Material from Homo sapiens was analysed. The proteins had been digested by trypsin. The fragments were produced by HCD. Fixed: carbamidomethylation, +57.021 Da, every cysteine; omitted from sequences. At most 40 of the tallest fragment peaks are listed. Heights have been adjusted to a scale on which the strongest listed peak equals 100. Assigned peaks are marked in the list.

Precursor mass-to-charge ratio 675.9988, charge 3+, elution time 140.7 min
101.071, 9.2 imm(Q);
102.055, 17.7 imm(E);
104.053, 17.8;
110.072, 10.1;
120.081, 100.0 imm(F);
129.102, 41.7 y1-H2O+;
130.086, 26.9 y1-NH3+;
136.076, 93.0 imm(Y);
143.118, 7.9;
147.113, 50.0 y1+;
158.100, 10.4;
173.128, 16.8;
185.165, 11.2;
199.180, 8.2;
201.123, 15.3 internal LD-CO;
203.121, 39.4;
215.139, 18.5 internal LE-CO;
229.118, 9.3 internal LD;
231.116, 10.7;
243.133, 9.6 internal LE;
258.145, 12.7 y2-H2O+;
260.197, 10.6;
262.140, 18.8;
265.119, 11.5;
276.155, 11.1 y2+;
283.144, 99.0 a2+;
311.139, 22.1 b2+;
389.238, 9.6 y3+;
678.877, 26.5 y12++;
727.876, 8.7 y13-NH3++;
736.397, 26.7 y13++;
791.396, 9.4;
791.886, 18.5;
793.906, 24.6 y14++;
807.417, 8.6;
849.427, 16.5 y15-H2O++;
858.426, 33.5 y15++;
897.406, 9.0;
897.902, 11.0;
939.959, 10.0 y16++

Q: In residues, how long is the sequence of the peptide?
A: Its length is 17 residues.

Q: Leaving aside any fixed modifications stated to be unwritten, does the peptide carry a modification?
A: Yes. Modification entry: deamidation on N5.

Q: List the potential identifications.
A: FYEDN[Deamidated]GQLDDARVILEK - very strong, 98%

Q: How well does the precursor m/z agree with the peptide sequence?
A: The calculated m/z equals 675.9970; accordingly, the error equals +2.7 ppm.

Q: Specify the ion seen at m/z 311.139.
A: The identity of the m/z 311.139 peak is b2+: the first 2 residues (FY), charge 1+.